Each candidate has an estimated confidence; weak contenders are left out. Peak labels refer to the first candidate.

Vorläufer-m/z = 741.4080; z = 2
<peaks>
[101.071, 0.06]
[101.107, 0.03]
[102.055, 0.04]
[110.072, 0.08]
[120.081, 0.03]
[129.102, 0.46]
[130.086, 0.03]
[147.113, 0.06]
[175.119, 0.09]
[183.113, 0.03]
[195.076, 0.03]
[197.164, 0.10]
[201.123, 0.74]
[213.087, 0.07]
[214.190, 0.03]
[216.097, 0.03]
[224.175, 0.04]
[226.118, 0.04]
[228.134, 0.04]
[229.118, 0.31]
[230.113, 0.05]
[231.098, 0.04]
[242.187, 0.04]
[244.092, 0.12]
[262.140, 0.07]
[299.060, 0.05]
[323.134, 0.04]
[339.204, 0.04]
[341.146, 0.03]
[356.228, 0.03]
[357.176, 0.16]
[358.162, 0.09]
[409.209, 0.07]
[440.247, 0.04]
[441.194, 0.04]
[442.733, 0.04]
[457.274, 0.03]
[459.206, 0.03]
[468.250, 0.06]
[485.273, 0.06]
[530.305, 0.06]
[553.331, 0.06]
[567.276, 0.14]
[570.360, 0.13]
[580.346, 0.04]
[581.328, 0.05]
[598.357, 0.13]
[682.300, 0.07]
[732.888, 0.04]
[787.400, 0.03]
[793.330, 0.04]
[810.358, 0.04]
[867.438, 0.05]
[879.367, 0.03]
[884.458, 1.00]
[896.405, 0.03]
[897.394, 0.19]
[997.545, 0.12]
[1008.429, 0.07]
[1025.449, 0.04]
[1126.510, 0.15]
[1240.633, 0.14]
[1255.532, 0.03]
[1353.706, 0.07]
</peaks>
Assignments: {"immonium Q": 101.071, "a1": 101.107, "immonium E": 102.055, "y1": 175.119, "a2": 214.190, "b2-18": 224.175, "b2": 242.187, "b3-17": 339.204, "b3": 356.228, "int. LNE": 357.176, "y7^2": 442.733, "a4": 457.274, "b4-17": 468.250, "b4": 485.273, "y4": 530.305, "a5": 570.360, "b5-18": 580.346, "b5-17": 581.328, "b5": 598.357, "prec-17^2": 732.888, "y6": 787.400, "y7-17": 867.438, "y7": 884.458, "y8": 997.545, "y10": 1240.633, "y11": 1353.706}
Potential peptides:
* KLNEIPQENIQR 99%
Theoretical neutral mass: 1480.7998 Da | Precursor error: +1.1 ppm | Cleavages seen: 8 of 11 | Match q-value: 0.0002

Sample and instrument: Cleaved with trypsin. Tandem mass spectra were obtained on Q Exactive HF by means of HCD fragmentation.